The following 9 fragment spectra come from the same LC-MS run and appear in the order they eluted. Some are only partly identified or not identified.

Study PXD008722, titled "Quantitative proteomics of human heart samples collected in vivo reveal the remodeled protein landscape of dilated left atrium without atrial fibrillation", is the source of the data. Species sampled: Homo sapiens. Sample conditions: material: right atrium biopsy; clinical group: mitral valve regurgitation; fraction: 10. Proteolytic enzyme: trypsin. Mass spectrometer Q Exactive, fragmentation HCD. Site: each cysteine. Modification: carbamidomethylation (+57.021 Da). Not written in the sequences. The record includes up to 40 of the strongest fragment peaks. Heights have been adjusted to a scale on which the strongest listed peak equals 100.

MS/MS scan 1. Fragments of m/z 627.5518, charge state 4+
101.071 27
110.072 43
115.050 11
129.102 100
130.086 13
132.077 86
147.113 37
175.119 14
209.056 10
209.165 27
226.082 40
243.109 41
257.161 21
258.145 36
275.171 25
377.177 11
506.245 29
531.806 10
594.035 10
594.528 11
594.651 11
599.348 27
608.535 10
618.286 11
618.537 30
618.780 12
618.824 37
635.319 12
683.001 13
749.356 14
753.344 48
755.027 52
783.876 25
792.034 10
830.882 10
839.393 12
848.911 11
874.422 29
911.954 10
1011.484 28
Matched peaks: y1 +K = 147.113, y2 +Q = 275.171, y7 = 874.422, y8 +H = 1011.484, y8(2+) = 506.245, y13(2+) = 783.876, y15(2+) +KQ = 911.954, y17(3+) +SH = 683.001, y19(3+) +SE = 755.027, b2 +NQ = 243.109, y1-18 = 129.102, y1-17 = 130.086, y2-18 = 257.161, y2-17 = 258.145, y14-17(2+) = 839.393, b2-17 = 226.082, imm(Q) = 101.071, imm(H) = 110.072
Best candidate: NQSESHKQAQENLHDQVQEQK via the M+2 peak
Chance of being right: 90%
PTMs: none | Elemental formula: C101H161N35O40 | Share of listed intensity explained: 57% | Organism: Homo sapiens

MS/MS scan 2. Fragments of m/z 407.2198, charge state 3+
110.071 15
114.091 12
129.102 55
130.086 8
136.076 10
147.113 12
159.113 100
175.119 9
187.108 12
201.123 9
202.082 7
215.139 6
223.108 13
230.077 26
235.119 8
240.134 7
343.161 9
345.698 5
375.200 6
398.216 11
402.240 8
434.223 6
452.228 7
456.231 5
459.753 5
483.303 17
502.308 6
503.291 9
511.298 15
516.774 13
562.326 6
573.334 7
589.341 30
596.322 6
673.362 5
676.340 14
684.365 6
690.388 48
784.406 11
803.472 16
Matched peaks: y1 +K = 147.113, y4 +QRA = 502.308, y5 +S = 589.341, y6 +T = 690.388, y6(2+) = 345.698, y7 +L = 803.472, y7(2+) = 402.240, y8(2+) +D = 459.753, y9(2+) +N = 516.774, b2 +SV = 187.108, y1-18 = 129.102, y1-17 = 130.086, y2-17 = 201.123, y6-17 = 673.362, a2 = 159.113, int(ND-28) = 202.082, int(LT) = 215.139, int(ND) = 230.077, int(NDL) = 343.161
Best candidate: SVNDLTSQRAK via the M+1 peak
Chance of being right: 99%
PTMs: none | Elemental formula: C49H87N17O19 | Share of listed intensity explained: 66% | Organism: Homo sapiens

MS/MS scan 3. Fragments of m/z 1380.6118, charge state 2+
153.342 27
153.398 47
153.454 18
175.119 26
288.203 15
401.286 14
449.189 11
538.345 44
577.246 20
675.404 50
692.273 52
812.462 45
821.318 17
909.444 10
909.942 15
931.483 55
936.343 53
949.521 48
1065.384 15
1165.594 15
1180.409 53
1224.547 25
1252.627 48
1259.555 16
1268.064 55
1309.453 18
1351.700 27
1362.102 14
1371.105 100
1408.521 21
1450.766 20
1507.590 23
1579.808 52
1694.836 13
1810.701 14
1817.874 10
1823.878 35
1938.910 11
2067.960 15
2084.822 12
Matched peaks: y1 +R = 175.119, y2 +L = 288.203, y3 +I = 401.286, y4 +H = 538.345, y5 +H = 675.404, y6 +H = 812.462, y7 +H = 949.521, y9 +SE = 1165.594, y10 +S = 1252.627, y11 +V = 1351.700, y12 +V = 1450.766, y13 +E = 1579.808, y14 +D = 1694.836, y15 +E = 1823.878, y16 +D = 1938.910, y17 +E = 2067.960, y20(2+) +HQD = 1224.547, y21(2+) +S = 1268.064, b4 = 449.189, b5 +Q = 577.246, b6 +D = 692.273, b7 +E = 821.318, b8 +D = 936.343, b9 +E = 1065.384, b10 +D = 1180.409, b11 +E = 1309.453, b12 +V = 1408.521, b13 +V = 1507.590, b16 +SSE = 1810.701, b18 +HH = 2084.822, y21-17(2+) = 1259.555, precursor-18(2+) = 1371.105
Best candidate: SHSHQDEDEDEVVSSEHHHHILR via the M+1 peak
Chance of being right: 99%
PTMs: none | Elemental formula: C113H167N39O43 | Share of listed intensity explained: 83% | Organism: Homo sapiens

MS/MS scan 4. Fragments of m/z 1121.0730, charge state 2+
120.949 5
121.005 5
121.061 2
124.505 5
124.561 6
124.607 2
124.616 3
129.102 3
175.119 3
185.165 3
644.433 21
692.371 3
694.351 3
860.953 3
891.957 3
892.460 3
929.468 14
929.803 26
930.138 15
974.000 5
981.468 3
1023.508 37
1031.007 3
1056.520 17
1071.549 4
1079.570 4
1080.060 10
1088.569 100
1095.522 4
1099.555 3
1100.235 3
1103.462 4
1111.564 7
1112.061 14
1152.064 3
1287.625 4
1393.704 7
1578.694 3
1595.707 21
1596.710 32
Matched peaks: y14(2+) = 891.957, b7 = 694.351, b15(2+) = 860.953, b17(2+) +PE = 974.000, y1-18 = 129.102, precursor-64(2+) = 1088.569, precursor-18(2+) = 1111.564, precursor-17(2+) = 1112.061, y14(2+)+i = 892.460
Best candidate: SLGAEHVITEEELRRPEM[+15.9949]K via the M+1 peak
Chance of being right: 60%

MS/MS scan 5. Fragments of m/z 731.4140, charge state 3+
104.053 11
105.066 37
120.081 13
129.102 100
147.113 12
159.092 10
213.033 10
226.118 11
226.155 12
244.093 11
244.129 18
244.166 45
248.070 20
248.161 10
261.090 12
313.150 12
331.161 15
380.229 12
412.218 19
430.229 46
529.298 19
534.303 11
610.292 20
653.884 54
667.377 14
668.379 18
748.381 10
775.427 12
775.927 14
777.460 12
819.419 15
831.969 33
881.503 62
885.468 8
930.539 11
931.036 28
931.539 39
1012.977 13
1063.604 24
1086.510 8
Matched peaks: y1 +K = 147.113, y2 +P = 244.166, y8 = 777.460, y12(2+) = 653.884, y14(2+) +QD = 775.427, y15(2+) +I = 831.969, y16(2+) +V = 881.503, y17(2+) +V = 931.036, b3 +SDK = 331.161, b4 +V = 430.229, b5 +V = 529.298, b8 +IQD = 885.468, y1-18 = 129.102, y2-18 = 226.155, b3-18 = 313.150, b4-18 = 412.218, int(QD) = 244.093, int(DK) = 244.129, int(PPGK) = 380.229, int(PGPPGK) = 534.303, y14(2+)+i = 775.927, y17(2+)+i = 931.539
Best candidate: SDKVVIQDPYRLPGPPGKPK via the M+1 peak
Chance of being right: 90%
PTMs: none | Elemental formula: C100H163N27O28 | Share of listed intensity explained: 69% | Organism: Homo sapiens

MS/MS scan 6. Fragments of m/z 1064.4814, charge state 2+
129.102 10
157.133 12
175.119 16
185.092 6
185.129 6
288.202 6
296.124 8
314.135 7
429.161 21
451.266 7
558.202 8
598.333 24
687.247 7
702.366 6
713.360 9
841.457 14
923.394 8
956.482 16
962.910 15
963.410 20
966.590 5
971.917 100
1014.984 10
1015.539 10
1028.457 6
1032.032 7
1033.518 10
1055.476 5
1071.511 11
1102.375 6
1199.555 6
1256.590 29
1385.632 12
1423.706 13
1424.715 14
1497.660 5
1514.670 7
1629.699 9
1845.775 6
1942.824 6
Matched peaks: y1 +R = 175.119, y2 +L = 288.202, y3 +Y = 451.266, y4 +F = 598.333, y5 +D = 713.360, y6 +K = 841.457, y7 +D = 956.482, y8 +D = 1071.511, y10 +GQ = 1256.590, y11 +E = 1385.632, y12 +E = 1514.670, y13 +D = 1629.699, y15 +SE = 1845.775, y15(2+) = 923.394, y16 +P = 1942.824, y16(2+) = 971.917, y17(2+) +L = 1028.457, b2 +AL = 185.129, y12-17 = 1497.660, y16-18(2+) = 962.910, y16-17(2+) = 963.410, a2 = 157.133, int(PS) = 185.092, int(PSE-18) = 296.124, int(PSE) = 314.135, int(PSED) = 429.161, int(PSEDE) = 558.202, int(PSEDEE) = 687.247
Best candidate: ALPSEDEEGQDDKDFYLR via the M+1 peak
Chance of being right: 99%
PTMs: none | Elemental formula: C91H135N23O36 | Share of listed intensity explained: 80% | Organism: Homo sapiens

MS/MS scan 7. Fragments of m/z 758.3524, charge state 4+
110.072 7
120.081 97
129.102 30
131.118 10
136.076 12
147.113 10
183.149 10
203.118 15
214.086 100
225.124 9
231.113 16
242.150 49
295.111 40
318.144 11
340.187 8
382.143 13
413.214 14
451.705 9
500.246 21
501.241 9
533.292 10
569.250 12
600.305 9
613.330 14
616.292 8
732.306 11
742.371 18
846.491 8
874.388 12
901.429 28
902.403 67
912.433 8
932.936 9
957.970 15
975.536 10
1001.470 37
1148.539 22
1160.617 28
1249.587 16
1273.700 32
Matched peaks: y1 +K = 147.113, y3 +HE = 413.214, y4 +S = 500.246, y5 +L = 613.330, y6 +E = 742.371, y7 +C = 902.403, y7(2+) = 451.705, y8 +V = 1001.470, y8(2+) = 501.241, y9 +F = 1148.539, y10 +T = 1249.587, y16(2+) = 932.936, b2 +FM[+15.9949] = 295.111, b3 +S = 382.143, y1-18 = 129.102, y10-18(2+) = 616.292, b2-64 = 231.113, b3-64 = 318.144, int(PLE) = 340.187, imm(H) = 110.072, imm(F) = 120.081
Best candidate: FM[+15.9949]SPLEDQTVKEGETATFVCELSHEK via the M+2 peak
Chance of being right: 60%
Alternative assignments: FM[+15.9949]SPLEDQ[+0.9840]TVKEGETATFVCELSHEK via the M+1 peak [30%]
Either deamidation, or the instrument picked a heavier isotope.
Organism: Homo sapiens

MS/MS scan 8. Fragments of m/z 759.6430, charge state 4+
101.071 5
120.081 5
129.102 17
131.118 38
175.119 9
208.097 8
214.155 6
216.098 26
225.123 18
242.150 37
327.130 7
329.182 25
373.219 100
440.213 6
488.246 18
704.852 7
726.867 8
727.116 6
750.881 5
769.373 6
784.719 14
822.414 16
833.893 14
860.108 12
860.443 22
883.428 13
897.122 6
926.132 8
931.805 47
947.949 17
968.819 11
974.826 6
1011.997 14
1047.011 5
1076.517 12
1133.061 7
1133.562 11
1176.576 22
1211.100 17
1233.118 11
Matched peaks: y1 +R = 175.119, y3 +PT = 373.219, y4 +D = 488.246, y11(2+) = 704.852, y12(2+) +E = 769.373, y13(2+) +E = 833.893, y14(2+) +V = 883.428, y15(2+) +E = 947.949, y16(2+) +K = 1011.997, y17(2+) +E = 1076.517, y18(2+) +L = 1133.061, y19(2+) +S = 1176.576, y19(3+) = 784.719, y20(2+) +L = 1233.118, y20(3+) = 822.414, y21(3+) +L = 860.108, y23(3+) +SQ = 931.805, b2 +LQ = 242.150, b3 +S = 329.182, b2-17 = 225.123, b4-17 = 440.213, a2 = 214.155, int(QS) = 216.098, imm(Q) = 101.071, imm(F) = 120.081, y21(3+)+i = 860.443, y18(2+)+i = 1133.562
Best candidate: LQSQLLSLEKEVEEYKNFRPDDPTR via the M+1 peak
Chance of being right: 98%
PTMs: none | Elemental formula: C133H212N36O45 | Share of listed intensity explained: 78% | Organism: Homo sapiens

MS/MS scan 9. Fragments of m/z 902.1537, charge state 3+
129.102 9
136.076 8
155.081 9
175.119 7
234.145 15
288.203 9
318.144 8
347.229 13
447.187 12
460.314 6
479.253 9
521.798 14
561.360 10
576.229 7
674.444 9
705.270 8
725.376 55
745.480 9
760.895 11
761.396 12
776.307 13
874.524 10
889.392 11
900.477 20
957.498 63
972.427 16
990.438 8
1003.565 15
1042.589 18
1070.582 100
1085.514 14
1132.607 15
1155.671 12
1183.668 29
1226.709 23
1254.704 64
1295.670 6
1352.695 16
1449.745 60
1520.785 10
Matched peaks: y2 +SK = 234.145, y3 +L = 347.229, y4 +I = 460.314, y5 +T = 561.360, y6 +L = 674.444, y7 +A = 745.480, y8 +E = 874.524, y9 +E = 1003.565, y10 +E = 1132.607, y11 +Y = 1295.670, y12 +G = 1352.695, y13 +P = 1449.745, y13(2+) = 725.376, y14 +A = 1520.785, y14(2+) = 760.895, b8 = 900.477, b9 +G = 957.498, b9(2+) = 479.253, b10 +I = 1070.582, b11 +I = 1183.668, b12 +A = 1254.704, y1-18 = 129.102, a10 = 1042.589, a11 = 1155.671, a12 = 1226.709, int(PG) = 155.081, int(PGY) = 318.144, int(PGYE) = 447.187, int(PGYEE) = 576.229, int(PGYEEE) = 705.270, imm(Y) = 136.076, y14(2+)+i = 761.396
Best candidate: IISREVSDGIIAPGYEEEALTILSK via the M+1 peak
Chance of being right: 99%
PTMs: none | Elemental formula: C120H199N29O41 | Share of listed intensity explained: 88% | Organism: Homo sapiens